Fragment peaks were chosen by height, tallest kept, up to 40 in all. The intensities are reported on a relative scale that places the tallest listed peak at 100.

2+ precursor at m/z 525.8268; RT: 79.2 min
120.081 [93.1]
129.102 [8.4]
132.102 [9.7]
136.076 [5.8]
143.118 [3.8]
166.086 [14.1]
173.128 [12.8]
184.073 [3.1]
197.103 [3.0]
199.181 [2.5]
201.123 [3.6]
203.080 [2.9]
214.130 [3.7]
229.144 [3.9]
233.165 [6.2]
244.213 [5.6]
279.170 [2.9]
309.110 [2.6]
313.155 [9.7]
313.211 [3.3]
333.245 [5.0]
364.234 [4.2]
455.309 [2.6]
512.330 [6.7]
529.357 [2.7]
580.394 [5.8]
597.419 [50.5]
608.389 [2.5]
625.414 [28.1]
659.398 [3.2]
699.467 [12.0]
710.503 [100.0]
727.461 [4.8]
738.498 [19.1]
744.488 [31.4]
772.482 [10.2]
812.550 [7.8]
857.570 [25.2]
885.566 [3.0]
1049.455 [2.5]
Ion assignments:
* 710.503 = a(7)+
* 120.081 = F immonium
* 597.419 = a(6)+
* 625.414 = b(6)+
* 857.570 = a(8)+
* 738.498 = b(7)+
* 166.086 = y(1)+
* 313.155 = y(2)+
* 512.330 = b(5)+
* 214.130 = b(2)+
* 313.211 = b(6)++
* 885.566 = b(8)+
* 197.103 = b(2)-NH3+
* 455.309 = b(4)+
* 608.389 = b(6)-NH3+
Possible sequences:
1. GRKLGLLFF, near certain, 99%
Modified residues: none
Formula: C52H83N13O10
Error: +0.4 ppm
Intensity explained: 69%
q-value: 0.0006
Protein match: Protein YIF1B (YIF1B, Q5BJH7)
Location: 121-129
Observed mass: 1049.639 Da

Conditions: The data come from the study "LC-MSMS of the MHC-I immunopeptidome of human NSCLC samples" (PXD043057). Species sampled: Homo sapiens. Conditions of this sample: material: lung tumor tissue; clinical group: non-small cell lung carcinoma; extract: MHC class I immunoprecipitation (W6/32), eluted peptides. No enzymatic digestion preceded the measurement of these peptides. The mass spectrometer was orbitrap.